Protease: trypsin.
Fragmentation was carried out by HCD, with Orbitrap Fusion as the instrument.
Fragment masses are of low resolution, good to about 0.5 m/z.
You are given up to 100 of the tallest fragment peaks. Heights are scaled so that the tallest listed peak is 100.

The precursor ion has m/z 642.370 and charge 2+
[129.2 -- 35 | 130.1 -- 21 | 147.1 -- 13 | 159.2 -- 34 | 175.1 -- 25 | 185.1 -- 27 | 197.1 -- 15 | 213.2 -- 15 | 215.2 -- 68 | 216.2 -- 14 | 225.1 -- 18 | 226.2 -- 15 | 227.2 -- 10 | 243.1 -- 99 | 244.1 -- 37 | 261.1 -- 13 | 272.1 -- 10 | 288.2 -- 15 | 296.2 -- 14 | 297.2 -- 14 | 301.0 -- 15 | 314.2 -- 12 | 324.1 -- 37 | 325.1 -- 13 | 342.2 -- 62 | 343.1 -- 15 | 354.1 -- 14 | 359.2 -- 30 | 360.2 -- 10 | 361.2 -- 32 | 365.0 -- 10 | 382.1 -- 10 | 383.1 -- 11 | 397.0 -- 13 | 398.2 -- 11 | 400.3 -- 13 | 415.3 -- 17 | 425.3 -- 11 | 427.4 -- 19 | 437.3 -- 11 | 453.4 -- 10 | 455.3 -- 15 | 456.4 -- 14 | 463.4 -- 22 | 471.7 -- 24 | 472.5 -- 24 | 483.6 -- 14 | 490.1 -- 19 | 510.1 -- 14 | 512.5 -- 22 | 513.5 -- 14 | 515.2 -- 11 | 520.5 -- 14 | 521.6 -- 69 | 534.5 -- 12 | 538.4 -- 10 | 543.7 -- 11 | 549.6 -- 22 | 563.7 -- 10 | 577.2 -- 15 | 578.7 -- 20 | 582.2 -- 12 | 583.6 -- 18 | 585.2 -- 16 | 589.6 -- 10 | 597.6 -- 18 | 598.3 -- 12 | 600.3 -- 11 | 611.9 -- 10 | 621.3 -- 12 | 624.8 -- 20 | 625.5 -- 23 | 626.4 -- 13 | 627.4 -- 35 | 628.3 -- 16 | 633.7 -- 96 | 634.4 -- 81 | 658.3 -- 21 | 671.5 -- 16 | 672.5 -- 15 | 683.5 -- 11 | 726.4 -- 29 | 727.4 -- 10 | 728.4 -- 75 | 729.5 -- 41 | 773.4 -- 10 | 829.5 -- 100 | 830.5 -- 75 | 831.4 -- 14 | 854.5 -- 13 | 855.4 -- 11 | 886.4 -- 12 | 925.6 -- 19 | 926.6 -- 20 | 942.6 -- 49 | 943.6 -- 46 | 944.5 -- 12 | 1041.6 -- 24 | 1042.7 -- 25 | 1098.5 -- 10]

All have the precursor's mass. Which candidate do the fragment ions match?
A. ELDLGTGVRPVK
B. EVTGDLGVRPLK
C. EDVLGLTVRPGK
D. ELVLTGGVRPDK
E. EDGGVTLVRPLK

Answer: D
In terms of matched b and y ions, the counts are 9 for A, 5 for B, 5 for C, 17 for D and 9 for E.

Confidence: confident, 99%
Peak identities:
* 147.1 = y1+ +K
* 359.2 = y3+ +PD
* 515.2 = y4+ +R
* 671.5 = y6+ +GV
* 728.4 = y7+ +G
* 829.5 = y8+ +T
* 415.3 = y8++
* 942.6 = y9+ +L
* 1041.6 = y10+ +V
* 521.6 = y10++
* 243.1 = b2+ +EL
* 342.2 = b3+ +V
* 455.3 = b4+ +L
* 925.6 = b9+
* 129.2 = y1-H2O+
* 225.1 = b2-H2O+
* 324.1 = b3-H2O+
* 437.3 = b4-H2O+
* 538.4 = b5-H2O+
* 215.2 = a2+
* 314.2 = a3+
* 633.7 = precursor-H2O++
* 360.2 = y3+ M+1
* 729.5 = y7+ M+1